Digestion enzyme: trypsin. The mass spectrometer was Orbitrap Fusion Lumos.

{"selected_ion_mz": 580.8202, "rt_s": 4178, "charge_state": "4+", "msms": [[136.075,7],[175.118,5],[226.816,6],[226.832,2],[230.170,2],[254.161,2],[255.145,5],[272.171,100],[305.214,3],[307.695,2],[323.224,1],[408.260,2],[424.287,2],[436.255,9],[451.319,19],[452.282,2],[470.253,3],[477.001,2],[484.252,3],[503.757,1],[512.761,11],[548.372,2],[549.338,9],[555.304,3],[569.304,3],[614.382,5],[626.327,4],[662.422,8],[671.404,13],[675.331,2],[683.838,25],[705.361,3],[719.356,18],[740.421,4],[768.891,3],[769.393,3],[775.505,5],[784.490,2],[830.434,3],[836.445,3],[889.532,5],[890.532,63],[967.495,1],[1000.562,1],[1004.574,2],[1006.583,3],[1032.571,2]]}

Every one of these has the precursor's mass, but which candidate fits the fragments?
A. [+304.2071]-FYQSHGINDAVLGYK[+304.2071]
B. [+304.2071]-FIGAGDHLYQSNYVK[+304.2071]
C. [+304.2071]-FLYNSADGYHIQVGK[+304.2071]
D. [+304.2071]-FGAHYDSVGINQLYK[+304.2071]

Choice A ([+304.2071]-FYQSHGINDAVLGYK[+304.2071]). Matching b and y ions: 15 for A, 2 for B, 3 for C and 4 for D.

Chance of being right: 99%
Annotation: 683.84 (b_9(2+)), 451.32 (y_1), 719.36 (b_10(2+)), 671.40 (y_3), 512.76 (b_6(2+)), 136.08 (Y immonium), 614.38 (y_2), 626.33 (b_8(2+)), 769.39 (b_11(2+) 13C), 484.25 (b_5(2+)), 768.89 (b_11(2+)), 569.30 (b_7(2+)), 830.43 (b_4), 305.21 (whole tag), 784.49 (y_4), 675.33 (b_9-NH3(2+)), 452.28 (b_1), 424.29 (a_1), 307.70 (y_2(2+)), 967.50 (b_5), 503.76 (b_6-H2O(2+))